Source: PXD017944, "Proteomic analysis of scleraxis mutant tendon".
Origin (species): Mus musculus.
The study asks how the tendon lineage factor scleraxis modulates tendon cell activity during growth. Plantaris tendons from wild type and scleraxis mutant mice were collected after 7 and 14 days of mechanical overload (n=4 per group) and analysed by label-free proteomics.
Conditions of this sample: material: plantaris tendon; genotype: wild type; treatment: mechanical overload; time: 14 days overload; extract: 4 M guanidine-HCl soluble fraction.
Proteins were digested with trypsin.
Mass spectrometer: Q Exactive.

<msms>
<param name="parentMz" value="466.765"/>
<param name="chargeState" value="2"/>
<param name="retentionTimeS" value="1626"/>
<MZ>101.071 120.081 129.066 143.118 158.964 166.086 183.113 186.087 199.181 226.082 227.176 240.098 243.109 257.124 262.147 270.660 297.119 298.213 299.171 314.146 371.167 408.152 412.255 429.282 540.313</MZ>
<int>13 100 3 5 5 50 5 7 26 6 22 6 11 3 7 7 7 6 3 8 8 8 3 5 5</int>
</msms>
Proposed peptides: {"LLANQQVF": 0.98}
Elemental formula: C43H69N11O12; Calculated monoisotopic mass: 931.5127 Da; Backbone bonds with an ion: 5 of 7; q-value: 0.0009; From protein: LIM domain and actin-binding protein 1 (Lima1, Q9ERG0); Protein's organism: Mus musculus; Neutral mass: 931.515 Da; Order not shown by the fragments: Q6-V7
Assignments:
mz,ion
120.081,immonium F
166.086,y1
199.181,a2
227.176,b2
101.071,immonium Q
243.109,NQ internal
371.167,NQQ internal
314.146,ANQ internal
186.087,AN internal
298.213,b3
540.313,b5
299.171,LAN internal
257.124,QQ internal
412.255,b4